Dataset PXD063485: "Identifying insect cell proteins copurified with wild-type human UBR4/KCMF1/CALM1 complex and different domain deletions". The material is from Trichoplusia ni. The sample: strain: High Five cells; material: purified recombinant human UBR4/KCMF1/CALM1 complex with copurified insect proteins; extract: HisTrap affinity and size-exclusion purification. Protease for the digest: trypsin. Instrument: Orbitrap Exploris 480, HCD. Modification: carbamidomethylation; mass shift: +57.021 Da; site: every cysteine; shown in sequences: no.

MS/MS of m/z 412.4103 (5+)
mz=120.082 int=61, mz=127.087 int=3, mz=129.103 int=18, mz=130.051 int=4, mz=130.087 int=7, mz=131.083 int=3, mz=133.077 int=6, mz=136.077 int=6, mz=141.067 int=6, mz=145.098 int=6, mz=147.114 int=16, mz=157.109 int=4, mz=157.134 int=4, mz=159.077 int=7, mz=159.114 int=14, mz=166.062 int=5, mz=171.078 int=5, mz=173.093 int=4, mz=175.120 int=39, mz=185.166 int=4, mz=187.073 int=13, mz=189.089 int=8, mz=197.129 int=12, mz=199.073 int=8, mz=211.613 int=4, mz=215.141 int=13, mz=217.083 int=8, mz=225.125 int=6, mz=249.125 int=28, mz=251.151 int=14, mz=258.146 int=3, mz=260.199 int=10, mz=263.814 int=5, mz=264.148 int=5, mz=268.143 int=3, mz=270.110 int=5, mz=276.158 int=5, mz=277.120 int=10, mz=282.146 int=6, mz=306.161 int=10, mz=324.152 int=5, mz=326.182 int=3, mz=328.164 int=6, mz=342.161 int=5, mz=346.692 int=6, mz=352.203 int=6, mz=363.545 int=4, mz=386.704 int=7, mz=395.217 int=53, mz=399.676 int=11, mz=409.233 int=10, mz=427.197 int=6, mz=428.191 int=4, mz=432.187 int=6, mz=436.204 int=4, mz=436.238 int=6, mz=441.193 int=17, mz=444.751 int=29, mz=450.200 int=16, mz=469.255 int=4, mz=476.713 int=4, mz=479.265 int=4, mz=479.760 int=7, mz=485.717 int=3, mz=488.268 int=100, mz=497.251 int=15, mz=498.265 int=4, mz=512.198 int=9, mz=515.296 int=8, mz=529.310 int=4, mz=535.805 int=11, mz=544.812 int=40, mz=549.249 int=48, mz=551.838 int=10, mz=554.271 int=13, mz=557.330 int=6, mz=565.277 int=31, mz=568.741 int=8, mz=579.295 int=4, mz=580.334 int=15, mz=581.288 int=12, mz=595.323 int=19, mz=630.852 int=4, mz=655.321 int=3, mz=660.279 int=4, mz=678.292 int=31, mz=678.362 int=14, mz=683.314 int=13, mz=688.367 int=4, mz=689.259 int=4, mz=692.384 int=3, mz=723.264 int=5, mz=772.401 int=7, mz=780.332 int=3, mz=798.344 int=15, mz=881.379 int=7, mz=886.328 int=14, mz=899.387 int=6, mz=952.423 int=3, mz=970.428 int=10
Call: GPRGEGEDTALSVSHRPHR
P(correct): 0.99
Other possibilities: none
Precursor error: +0.0 ppm
Cleavages seen: 11 of 18
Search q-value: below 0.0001
Taxon: Trichoplusia ni
Residues whose order the peaks leave open: G1-E5, S14-R16, P17-H18
Fragment matches:
a2	127.087
internal TA-CO	145.098
y1-H2O	157.109
internal GE-CO	159.077
internal TA	173.093
y1	175.120
internal GE	187.073
internal DT-CO	189.089
internal DT-H2O	199.073
internal DT	217.083
b5(2+)	249.125
y6(3+)	263.814
y6(3+)+i	264.148
b7(2+)	342.161
y9(3+)	363.545
y6-NH3(2+)	386.704
y6(2+)	395.217
b8(2+)	399.676
y3	409.233
y7-NH3(2+)	436.238
b9-H2O(2+)	441.193
y7(2+)	444.751
b9(2+)	450.200
a5	469.255
b10-H2O(2+)	476.713
y8-H2O(2+)	479.265
y8-NH3(2+)	479.760
b10(2+)	485.717
y8(2+)	488.268
b5	497.251
y9-H2O(2+)	535.805
y9(2+)	544.812
b6	554.271
y10(2+)	580.334
y11(2+)	630.852
a7	655.321
b7	683.314
y12(2+)	688.367
y6-NH3	772.401
b8-H2O	780.332
b8	798.344
b9-H2O	881.379
b9	899.387
b10-H2O	952.423
b10	970.428